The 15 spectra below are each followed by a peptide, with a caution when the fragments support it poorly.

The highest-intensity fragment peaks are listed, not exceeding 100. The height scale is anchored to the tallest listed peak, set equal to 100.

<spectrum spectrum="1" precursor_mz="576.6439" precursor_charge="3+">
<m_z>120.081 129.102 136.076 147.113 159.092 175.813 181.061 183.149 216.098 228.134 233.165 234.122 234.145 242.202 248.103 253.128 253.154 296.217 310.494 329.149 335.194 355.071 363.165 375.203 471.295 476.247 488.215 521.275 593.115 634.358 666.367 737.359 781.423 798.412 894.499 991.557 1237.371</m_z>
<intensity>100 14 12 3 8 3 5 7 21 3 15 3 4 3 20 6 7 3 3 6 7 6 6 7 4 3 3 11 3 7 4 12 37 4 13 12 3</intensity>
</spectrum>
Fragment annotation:
- F immonium, 120.081
- y1-H2O, 129.102
- y1, 147.113
- y3-H2O^2+, 159.092
- b2, 216.098
- internal-IN, 228.134
- y2, 234.145
- y3, 335.194
- b3, 363.165
- internal-FIN, 375.203
- internal-PIFL, 471.295
- b4, 476.247
- y4, 521.275
- y5, 634.358
- b6, 737.359
- y6, 781.423
- y7, 894.499
- y8, 991.557
Top candidate: SQFINFPIFLWTSK, very high, 99%
Monoisotopic mass: 1726.9083 Da | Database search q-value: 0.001 | Source protein: Histidine kinase/HSP90-like ATPase domain-containing protein (NEMVEDRAFT_v1g181671, A7RT97) | Order taken from the database: S1-Q2, N5-F6

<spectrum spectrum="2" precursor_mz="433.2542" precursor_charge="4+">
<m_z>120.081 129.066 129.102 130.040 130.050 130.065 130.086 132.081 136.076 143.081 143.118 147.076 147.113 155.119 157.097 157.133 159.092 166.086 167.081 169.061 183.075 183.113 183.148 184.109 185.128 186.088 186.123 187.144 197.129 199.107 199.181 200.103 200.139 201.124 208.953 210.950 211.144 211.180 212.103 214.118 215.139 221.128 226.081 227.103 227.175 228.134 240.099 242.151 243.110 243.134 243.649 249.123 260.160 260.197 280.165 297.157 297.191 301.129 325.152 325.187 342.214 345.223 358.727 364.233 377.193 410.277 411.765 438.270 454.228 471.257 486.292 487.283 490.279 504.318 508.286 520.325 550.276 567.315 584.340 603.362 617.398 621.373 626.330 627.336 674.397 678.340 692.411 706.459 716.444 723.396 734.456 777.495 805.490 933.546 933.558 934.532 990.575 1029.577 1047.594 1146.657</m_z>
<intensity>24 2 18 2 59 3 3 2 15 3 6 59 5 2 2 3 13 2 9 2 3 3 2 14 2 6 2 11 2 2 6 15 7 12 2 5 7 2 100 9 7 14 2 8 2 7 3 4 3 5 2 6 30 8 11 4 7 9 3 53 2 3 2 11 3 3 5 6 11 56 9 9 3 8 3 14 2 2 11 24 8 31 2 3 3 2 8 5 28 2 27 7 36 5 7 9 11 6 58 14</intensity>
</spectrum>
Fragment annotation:
- y1-H2O, 129.066
- internal-GV-CO, 129.102
- y1-NH3, 130.050
- y1, 147.076
- internal-GV, 157.097
- internal-IA-CO, 157.133
- internal-VT-H2O, 183.113
- internal-LP-CO, 183.148
- internal-PN-CO, 184.109
- internal-IA, 185.128
- internal-QG, 186.088
- internal-TI-CO, 187.144
- internal-TI-H2O, 197.129
- a2, 199.181
- internal-AQ, 200.103
- internal-NI-CO, 200.139
- internal-VT, 201.124
- internal-LP, 211.144
- internal-PN, 212.103
- internal-GGV, 214.118
- internal-TI, 215.139
- b2, 227.175
- internal-NI, 228.134
- y2-H2O, 242.151
- internal-QGG, 243.110
- y2-NH3, 243.134
- y2, 260.160
- internal-LPN, 325.187
- b7-H2O^2+, 358.727
- b3, 364.233
- internal-LPNI, 438.270
- y4-NH3, 454.228
- y4, 471.257
- b10-NH3^2+, 487.283
- b5, 520.325
- y5-NH3, 567.315
- y5, 584.340
- b6-H2O, 603.362
- b6, 621.373
- a7, 706.459
- b7-H2O, 716.444
- y7-NH3, 723.396
- b7, 734.456
- a8, 777.495
- b8, 805.490
- b9, 933.546
- b10, 990.575
- b11-H2O, 1029.577
- b11, 1047.594
- b12, 1146.657
Top candidate: LLHGVTIAQGGVLPNIQ, very high, 99%
Monoisotopic mass: 1728.9887 Da | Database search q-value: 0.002 | Order taken from the database: G4-V5, P14-N15

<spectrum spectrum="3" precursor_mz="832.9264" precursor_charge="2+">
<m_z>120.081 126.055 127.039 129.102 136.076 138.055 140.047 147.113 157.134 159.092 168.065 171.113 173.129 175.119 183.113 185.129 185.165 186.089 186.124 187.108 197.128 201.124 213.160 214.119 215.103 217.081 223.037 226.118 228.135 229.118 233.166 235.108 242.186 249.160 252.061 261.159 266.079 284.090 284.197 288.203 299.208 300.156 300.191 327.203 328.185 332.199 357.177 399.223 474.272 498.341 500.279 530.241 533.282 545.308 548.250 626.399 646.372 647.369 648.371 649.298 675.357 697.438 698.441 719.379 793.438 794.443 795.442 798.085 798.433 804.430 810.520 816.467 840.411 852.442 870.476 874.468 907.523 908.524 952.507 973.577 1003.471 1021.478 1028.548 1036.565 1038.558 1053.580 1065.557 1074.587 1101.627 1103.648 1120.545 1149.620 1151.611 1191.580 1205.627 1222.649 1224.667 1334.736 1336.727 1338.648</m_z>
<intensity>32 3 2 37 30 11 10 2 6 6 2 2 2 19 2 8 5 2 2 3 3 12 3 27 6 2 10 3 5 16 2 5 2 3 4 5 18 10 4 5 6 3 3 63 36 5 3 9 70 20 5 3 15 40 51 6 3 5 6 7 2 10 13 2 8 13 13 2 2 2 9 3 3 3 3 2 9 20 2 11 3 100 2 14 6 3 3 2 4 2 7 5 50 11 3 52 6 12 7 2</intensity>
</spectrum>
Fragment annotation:
- F immonium, 120.081
- y1-H2O, 129.102
- y1, 147.113
- a2, 186.124
- b2, 214.119
- internal-PGA, 226.118
- a3, 299.208
- b3, 327.203
- internal-LFA, 332.199
- b4, 474.272
- y5-H2O, 530.241
- b5, 545.308
- y5, 548.250
- y6, 649.298
- y10-H2O, 1003.471
- y10, 1021.478
- y11, 1120.545
- y12, 1191.580
- y13, 1338.648
Top candidate: (carb)-GILFAVPGAFTPGC(cam)SK, high, 90%
Monoisotopic mass: 1663.8392 Da | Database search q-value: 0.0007 | Source protein: Peroxiredoxin-5 (NEMVEDRAFT_v1g211830, A7SG98) | Order taken from the database: G1-I2, P7-F10, P12-S15

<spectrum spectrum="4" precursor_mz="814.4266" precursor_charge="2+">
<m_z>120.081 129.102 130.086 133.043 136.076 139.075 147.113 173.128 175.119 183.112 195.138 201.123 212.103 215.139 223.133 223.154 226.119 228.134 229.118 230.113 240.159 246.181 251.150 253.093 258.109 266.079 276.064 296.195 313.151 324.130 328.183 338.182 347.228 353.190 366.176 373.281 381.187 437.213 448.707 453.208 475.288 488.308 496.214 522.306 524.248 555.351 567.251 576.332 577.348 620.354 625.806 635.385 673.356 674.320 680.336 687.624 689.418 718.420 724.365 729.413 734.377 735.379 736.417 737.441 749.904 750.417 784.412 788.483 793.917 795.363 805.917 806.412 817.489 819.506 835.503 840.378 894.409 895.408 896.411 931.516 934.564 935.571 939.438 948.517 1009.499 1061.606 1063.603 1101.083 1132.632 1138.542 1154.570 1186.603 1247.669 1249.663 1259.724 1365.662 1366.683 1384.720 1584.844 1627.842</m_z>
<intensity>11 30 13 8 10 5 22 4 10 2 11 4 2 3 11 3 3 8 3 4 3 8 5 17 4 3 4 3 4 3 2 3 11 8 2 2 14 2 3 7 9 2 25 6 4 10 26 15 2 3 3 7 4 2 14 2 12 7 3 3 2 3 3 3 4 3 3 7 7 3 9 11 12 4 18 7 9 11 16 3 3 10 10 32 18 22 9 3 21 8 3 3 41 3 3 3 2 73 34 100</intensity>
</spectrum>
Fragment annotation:
- y1-H2O, 129.102
- y1-NH3, 130.086
- C(cam) immonium, 133.043
- y1, 147.113
- internal-TV-CO, 173.128
- internal-TV-H2O, 183.112
- internal-TV, 201.123
- internal-TQ-H2O, 212.103
- internal-LT, 215.139
- internal-LH-CO, 223.154
- b2-H2O, 226.119
- internal-TQ, 230.113
- y2, 246.181
- internal-LH, 251.150
- internal-HD, 253.093
- internal-HDA, 324.130
- y3, 347.228
- a3, 353.190
- internal-LHD, 366.176
- b3, 381.187
- internal-LHDA, 437.213
- y4, 475.288
- b4, 496.214
- y9-H2O^2+, 522.306
- b5, 567.251
- y5, 576.332
- b6, 680.336
- y6, 689.418
- y7, 788.483
- parent-NH3^2+, 805.917
- parent-NH3^2+ isotope, 806.412
- b8, 939.438
- y8, 948.517
- y9, 1061.606
- y10, 1132.632
- y11, 1247.669
- y12, 1384.720
- parent, 1627.842
Top candidate: (carb)-SLHDALC(cam)VLTQTVK, high, 90%
Monoisotopic mass: 1626.8399 Da | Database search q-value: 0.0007 | Order taken from the database: S1-L2

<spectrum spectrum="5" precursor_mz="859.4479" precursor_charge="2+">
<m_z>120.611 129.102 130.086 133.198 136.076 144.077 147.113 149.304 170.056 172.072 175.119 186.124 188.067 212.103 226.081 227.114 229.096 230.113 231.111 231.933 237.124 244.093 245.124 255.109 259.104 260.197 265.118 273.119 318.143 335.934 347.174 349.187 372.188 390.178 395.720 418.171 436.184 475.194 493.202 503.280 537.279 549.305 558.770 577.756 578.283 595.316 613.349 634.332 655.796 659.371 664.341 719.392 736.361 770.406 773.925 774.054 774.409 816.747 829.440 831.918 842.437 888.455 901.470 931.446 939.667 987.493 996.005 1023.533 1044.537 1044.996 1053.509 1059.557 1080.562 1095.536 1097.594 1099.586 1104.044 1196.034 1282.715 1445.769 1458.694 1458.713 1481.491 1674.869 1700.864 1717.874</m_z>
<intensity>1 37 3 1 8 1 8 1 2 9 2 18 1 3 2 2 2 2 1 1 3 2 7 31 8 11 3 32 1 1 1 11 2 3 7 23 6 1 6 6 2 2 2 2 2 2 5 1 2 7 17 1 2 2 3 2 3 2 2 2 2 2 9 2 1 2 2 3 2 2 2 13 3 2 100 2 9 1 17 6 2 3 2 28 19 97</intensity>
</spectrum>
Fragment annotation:
- y1-H2O, 129.102
- y1-NH3, 130.086
- Y immonium, 136.076
- a2, 144.077
- y1, 147.113
- b2, 172.072
- internal-GK, 186.124
- internal-NE-H2O, 226.081
- internal-TY-CO, 237.124
- internal-NE, 244.093
- a3, 245.124
- b3-H2O, 255.109
- y2, 260.197
- internal-TY, 265.118
- b3, 273.119
- internal-YGK, 349.187
- b4-H2O, 418.171
- b4, 436.184
- b5-H2O, 475.194
- b5, 493.202
- y4, 503.280
- y10^2+, 549.305
- b11^2+, 558.770
- internal-PVNQGV, 595.316
- y11^2+, 613.349
- y6, 659.371
- y7-NH3, 770.406
- y14^2+, 773.925
- y8, 901.470
- b9, 931.446
- y10-NH3, 1080.562
- y10, 1097.594
- y12, 1282.715
- y13, 1445.769
- b14, 1458.694
Top candidate: (carb)-GATYGKPVNQGVNELK, high, 85%
Monoisotopic mass: 1716.8795 Da | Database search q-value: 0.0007 | Order taken from the database: G1-A2, P7-V8, N13-E14

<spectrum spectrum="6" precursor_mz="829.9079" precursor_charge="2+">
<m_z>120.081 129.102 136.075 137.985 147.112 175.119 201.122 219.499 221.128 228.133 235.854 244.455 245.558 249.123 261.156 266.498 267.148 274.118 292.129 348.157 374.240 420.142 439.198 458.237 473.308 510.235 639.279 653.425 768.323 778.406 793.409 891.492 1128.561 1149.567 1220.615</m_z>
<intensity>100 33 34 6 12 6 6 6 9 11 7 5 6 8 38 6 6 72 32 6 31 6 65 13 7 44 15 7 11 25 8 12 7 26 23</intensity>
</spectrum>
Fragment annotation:
- F immonium, 120.081
- y1-H2O, 129.102
- y1, 147.112
- internal-IS, 201.122
- internal-LN, 228.133
- y2, 261.156
- b2-H2O, 274.118
- b2, 292.129
- internal-FAE, 348.157
- y3, 374.240
- b3, 439.198
- y4, 473.308
- b4, 510.235
- b5, 639.279
- b6, 768.323
- y7, 778.406
- y8, 891.492
- y10, 1149.567
- y11, 1220.615
Top candidate: (carb)-TFFAEEISSMVLNK, high, 90%
Monoisotopic mass: 1657.8022 Da | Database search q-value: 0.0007 | Source protein: Heat shock protein 70 (NEMVEDRAFT_v1g195315, A7T144) | Order taken from the database: T1-F2, S8-M10

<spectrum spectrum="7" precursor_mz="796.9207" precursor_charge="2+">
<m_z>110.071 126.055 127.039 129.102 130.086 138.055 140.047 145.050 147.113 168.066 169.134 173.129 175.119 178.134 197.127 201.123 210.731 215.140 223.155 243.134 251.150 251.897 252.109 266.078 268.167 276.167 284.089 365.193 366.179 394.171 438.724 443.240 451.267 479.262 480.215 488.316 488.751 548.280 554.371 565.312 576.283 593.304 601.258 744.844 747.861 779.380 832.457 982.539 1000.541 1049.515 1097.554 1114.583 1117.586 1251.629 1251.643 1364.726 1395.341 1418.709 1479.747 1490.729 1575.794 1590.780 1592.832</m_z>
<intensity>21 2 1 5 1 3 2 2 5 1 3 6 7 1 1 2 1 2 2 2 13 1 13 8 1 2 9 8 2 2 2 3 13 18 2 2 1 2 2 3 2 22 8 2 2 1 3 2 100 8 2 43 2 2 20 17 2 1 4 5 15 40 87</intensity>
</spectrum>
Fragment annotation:
- H immonium, 110.071
- y1, 175.119
- internal-IT-H2O, 197.127
- a2, 201.123
- internal-IT, 215.140
- internal-LH-CO, 223.155
- internal-LH, 251.150
- internal-HN, 252.109
- y2, 276.167
- internal-LHN, 365.193
- internal-DLH, 366.179
- y8-H2O^2+, 443.240
- a4, 451.267
- b4, 479.262
- y4, 488.316
- b9^2+, 488.751
- a5, 565.312
- b5-NH3, 576.283
- b5, 593.304
- y7, 832.457
- y9-H2O, 982.539
- y9, 1000.541
- y10-NH3, 1097.554
- y10, 1114.583
- y11, 1251.643
- y12, 1364.726
- b13, 1418.709
- y13, 1479.747
- parent, 1592.832
Top candidate: IDLHNPATNEVITR, very high, 99%
Monoisotopic mass: 1591.8318 Da | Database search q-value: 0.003 | Source protein: methylmalonate-semialdehyde dehydrogenase (CoA acylating) (NEMVEDRAFT_v1g177644, A7RGP1) | Order taken from the database: P6-A7, T8-N9, V11-I12

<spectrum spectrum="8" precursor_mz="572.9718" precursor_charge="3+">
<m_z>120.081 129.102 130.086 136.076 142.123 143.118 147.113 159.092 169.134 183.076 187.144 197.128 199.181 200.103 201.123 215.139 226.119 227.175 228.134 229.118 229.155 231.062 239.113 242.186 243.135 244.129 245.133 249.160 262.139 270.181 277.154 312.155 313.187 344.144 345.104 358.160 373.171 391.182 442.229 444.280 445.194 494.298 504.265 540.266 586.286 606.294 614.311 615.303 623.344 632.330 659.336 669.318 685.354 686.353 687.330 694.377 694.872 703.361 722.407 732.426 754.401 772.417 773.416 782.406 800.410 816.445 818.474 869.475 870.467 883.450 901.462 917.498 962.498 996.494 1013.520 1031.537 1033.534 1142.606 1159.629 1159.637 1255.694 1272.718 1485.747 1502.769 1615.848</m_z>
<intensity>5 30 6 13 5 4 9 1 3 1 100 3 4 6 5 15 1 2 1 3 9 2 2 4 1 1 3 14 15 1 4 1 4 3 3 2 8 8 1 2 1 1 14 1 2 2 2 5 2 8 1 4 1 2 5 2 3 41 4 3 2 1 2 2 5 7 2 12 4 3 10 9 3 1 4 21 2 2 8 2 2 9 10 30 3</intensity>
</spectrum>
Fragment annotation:
- a2, 187.144
- b2-H2O, 197.128
- internal-IL-CO, 199.181
- internal-ID-CO, 201.123
- b2, 215.139
- internal-IL, 227.175
- internal-LN, 228.134
- internal-ID, 229.118
- internal-DD, 231.062
- internal-LK, 242.186
- b3-H2O, 312.155
- internal-IDD, 344.144
- b4, 445.194
- b5-H2O, 540.266
- y12^2+, 694.377
- y12^2+ isotope, 694.872
- y7-NH3, 772.417
- b7-H2O, 782.406
- b7, 800.410
- y8, 917.498
- y9-H2O, 1013.520
- y9, 1031.537
- y10-NH3, 1142.606
- y10, 1159.629
- y11-NH3, 1255.694
- y11, 1272.718
- y13-NH3, 1485.747
- y13, 1502.769
- y14, 1615.848
Top candidate: TIDDLKNQILNLTTD, very high, 99%
Monoisotopic mass: 1715.8941 Da | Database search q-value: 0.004 | Source protein: Keratin, type I cytoskeletal 10 (KRT10, P13645) | Order taken from the database: Q8-D15

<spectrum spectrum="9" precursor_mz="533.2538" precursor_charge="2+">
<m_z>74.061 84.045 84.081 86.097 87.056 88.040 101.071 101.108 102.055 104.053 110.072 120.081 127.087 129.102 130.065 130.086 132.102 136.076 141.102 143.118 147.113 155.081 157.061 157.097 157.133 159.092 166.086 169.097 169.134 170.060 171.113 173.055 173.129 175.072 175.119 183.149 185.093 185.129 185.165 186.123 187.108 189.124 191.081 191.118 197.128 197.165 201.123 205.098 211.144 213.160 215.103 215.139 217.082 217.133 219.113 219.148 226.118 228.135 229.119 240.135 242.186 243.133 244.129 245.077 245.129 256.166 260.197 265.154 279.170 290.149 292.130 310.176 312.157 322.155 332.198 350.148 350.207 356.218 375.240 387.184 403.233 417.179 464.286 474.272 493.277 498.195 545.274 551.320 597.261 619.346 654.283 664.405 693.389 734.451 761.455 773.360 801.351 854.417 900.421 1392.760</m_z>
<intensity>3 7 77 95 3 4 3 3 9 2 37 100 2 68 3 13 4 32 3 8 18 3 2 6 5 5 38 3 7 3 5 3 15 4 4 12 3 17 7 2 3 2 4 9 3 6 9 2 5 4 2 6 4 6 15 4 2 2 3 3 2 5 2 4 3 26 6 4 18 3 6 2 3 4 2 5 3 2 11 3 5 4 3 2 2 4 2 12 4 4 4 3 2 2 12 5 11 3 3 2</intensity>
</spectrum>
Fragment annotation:
- T immonium, 74.061
- a1, 88.040
- H immonium, 110.072
- F immonium, 120.081
- y1, 166.086
- a2, 175.072
- y2, 265.154
- internal-VGFV, 403.233
- b5, 498.195
- b6, 597.261
- b7, 654.283
- a8, 773.360
- b8, 801.351
- b9, 900.421
Top candidate: DSTGHVGFVF, low, 50%

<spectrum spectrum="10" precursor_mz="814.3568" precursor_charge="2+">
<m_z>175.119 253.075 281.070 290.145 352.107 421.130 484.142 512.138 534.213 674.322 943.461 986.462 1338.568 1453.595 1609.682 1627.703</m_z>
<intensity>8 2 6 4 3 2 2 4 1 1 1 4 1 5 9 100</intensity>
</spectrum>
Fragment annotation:
- y1, 175.119
- a2, 253.075
- b2, 281.070
- y2, 290.145
- b3, 352.107
- a4, 484.142
- b4, 512.138
- y12^2+, 674.322
- y9-NH3, 986.462
- b12, 1338.568
- b13, 1453.595
- parent, 1627.703
Top candidate: C(pyrocam)HAC(cam)IGGTNVREDR, low, 40%

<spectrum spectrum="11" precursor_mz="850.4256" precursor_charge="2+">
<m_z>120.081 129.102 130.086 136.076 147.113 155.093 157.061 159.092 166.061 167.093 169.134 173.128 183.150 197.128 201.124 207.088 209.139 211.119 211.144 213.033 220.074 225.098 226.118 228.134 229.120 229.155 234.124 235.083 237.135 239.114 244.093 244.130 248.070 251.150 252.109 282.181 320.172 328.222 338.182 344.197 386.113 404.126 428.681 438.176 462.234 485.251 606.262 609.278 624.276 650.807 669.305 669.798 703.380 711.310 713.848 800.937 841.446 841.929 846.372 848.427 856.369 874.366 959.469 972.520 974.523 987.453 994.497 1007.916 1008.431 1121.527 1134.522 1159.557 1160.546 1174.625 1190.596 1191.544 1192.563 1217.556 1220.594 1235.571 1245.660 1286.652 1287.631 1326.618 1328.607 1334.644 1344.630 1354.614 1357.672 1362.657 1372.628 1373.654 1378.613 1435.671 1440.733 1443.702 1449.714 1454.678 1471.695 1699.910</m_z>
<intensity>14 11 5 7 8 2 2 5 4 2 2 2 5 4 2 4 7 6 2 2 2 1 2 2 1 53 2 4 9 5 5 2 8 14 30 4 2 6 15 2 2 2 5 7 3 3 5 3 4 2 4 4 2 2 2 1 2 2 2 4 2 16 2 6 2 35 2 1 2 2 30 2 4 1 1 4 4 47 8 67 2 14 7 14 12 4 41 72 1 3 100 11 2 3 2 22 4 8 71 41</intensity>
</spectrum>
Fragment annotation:
- F immonium, 120.081
- Y immonium, 136.076
- internal-VP-CO, 169.134
- internal-VP, 197.128
- internal-HV-CO, 209.139
- internal-TH-CO, 211.119
- y2-H2O, 211.144
- y2, 229.155
- b2-NH3, 235.083
- internal-HV, 237.135
- internal-TH, 239.114
- b2, 252.109
- internal-THV-H2O, 320.172
- y3, 328.222
- internal-THV, 338.182
- b8-H2O^2+, 428.681
- b4, 438.176
- internal-FTHV, 485.251
- b6-H2O, 606.262
- b11-H2O^2+, 609.278
- b6, 624.276
- b7, 711.310
- a8, 846.372
- b8, 874.366
- b9, 987.453
- b10, 1134.522
- b11-H2O, 1217.556
- b11, 1235.571
- a12, 1344.630
- b12-H2O, 1354.614
- b12, 1372.628
- a13, 1443.702
- b13-NH3, 1454.678
- b13, 1471.695
Top candidate: HNGESVSYLFTHVPL, very high, 99%
Monoisotopic mass: 1698.8366 Da | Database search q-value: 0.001 | Source protein: ribose-phosphate diphosphokinase (NEMVEDRAFT_v1g180130, A7RNC7) | Order taken from the database: H1-N2, G3-E4, S5-V6, P14-L15

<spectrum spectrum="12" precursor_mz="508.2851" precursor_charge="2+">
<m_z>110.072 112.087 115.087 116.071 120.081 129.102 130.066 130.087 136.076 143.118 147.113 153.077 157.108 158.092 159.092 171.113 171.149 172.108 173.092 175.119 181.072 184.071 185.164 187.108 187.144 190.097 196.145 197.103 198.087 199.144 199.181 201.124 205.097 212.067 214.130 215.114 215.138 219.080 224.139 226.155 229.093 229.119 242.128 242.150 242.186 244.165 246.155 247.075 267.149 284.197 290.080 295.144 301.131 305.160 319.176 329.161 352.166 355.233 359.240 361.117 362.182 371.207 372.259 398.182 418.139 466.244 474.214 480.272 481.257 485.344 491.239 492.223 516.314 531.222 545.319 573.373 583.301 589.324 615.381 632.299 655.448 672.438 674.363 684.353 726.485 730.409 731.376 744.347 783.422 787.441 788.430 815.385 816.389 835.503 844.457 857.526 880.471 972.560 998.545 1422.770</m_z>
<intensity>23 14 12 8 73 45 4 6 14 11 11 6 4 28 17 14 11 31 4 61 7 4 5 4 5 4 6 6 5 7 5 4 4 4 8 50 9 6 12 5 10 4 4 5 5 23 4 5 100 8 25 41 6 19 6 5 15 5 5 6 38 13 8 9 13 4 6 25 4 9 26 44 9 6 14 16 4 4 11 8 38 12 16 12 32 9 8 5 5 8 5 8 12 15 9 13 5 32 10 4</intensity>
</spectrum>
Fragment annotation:
- y1-H2O, 129.102
- y1-NH3, 130.087
- y1, 147.113
- y2-H2O, 226.155
- y2, 244.165
- b2, 290.080
- y3-NH3, 355.233
- b3, 361.117
- y3, 372.259
- b4, 418.139
- y4, 485.344
- b5, 531.222
- y6, 655.448
- y7, 726.485
- y8, 857.526
Top candidate: (carb)-DMAGLLKPK, very low, 35%

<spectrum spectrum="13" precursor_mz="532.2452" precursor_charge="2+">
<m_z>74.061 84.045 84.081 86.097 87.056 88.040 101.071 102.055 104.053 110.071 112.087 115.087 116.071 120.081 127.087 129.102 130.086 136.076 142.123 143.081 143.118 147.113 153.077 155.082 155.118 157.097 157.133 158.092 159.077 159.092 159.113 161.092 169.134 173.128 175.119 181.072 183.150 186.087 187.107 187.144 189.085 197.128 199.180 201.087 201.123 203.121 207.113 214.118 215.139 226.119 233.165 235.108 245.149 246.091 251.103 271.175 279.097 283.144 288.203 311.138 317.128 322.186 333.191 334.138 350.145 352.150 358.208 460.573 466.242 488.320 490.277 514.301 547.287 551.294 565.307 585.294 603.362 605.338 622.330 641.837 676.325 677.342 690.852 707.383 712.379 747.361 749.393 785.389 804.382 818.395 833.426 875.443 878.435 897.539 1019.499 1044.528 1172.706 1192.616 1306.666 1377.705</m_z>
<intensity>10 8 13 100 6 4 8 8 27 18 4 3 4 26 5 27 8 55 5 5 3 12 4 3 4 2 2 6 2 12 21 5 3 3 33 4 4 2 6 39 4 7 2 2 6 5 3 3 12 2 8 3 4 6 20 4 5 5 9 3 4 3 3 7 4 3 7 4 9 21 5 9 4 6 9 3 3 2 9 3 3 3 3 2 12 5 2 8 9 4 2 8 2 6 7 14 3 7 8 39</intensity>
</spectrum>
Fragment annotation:
- T immonium, 74.061
- E-H2O immonium, 84.045
- a1, 87.056
- E immonium, 102.055
- M immonium, 104.053
- R-NH3 immonium, 112.087
- y1-NH3, 158.092
- y1, 175.119
- b2, 246.091
- b3, 317.128
- y5, 547.287
- y6, 676.325
- y7, 747.361
- y8, 818.395
Top candidate: (carb)-AMAAEAEATR, low, 40%

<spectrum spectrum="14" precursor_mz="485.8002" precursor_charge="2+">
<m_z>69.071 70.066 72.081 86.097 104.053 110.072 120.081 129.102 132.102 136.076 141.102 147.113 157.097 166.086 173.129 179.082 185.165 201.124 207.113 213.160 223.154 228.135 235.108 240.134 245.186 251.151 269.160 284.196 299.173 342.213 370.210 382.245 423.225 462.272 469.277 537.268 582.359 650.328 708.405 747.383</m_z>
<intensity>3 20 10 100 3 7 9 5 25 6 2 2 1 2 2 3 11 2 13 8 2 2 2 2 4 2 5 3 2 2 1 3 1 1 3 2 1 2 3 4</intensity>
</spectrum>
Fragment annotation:
- V immonium, 72.081
- L/I immonium, 86.097
- y1, 132.102
- internal-SI-CO, 173.129
- a2, 185.165
- internal-SI, 201.124
- b2, 213.160
- internal-GGL, 228.135
- y2, 245.186
- b3, 284.196
- internal-AGGL, 299.173
- b6, 469.277
- b7, 582.359
- b9-H2O, 708.405
Top candidate: VLAAGGLGSII, very high, 99%
Monoisotopic mass: 969.5859 Da | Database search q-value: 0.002 | Source protein: Actin-related protein 2/3 complex subunit 5 (NEMVEDRAFT_v1g182709, A7RWB9) | Order taken from the database: V1-L2, A4-G6, G8-S9

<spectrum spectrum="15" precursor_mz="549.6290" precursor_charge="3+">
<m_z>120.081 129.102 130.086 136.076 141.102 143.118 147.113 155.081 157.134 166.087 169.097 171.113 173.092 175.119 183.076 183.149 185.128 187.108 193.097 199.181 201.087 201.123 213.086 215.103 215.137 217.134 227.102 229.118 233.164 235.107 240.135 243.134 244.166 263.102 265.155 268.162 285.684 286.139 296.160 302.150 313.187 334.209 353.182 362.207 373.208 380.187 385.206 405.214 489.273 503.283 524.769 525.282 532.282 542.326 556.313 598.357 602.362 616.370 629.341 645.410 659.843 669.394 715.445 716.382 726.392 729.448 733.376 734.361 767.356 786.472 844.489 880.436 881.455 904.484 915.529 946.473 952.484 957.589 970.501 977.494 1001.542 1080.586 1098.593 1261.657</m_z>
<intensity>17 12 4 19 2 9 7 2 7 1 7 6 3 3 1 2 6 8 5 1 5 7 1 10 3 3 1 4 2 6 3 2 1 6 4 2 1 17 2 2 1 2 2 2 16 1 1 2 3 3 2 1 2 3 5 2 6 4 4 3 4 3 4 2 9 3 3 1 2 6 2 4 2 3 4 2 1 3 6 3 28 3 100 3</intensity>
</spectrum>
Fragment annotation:
- y1-H2O, 129.102
- y1-NH3, 130.086
- Y immonium, 136.076
- b3-H2O^2+, 141.102
- a2, 143.118
- y1, 147.113
- b2, 171.113
- b10-NH3^2+, 489.273
- y9^2+, 524.769
- b6, 598.357
- y6, 767.356
- y7, 880.436
Top candidate: GLKEGIPALDNYLDK selected as M+1, low, 45%

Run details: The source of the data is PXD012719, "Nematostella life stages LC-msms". The sample was obtained from Nematostella vectensis. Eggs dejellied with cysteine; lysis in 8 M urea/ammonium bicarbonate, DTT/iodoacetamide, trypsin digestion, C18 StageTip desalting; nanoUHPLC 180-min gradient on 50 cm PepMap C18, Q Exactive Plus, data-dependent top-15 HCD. The protease used was trypsin. Where isotope peaks gave a fragment's charge, it was converted to its singly charged m/z.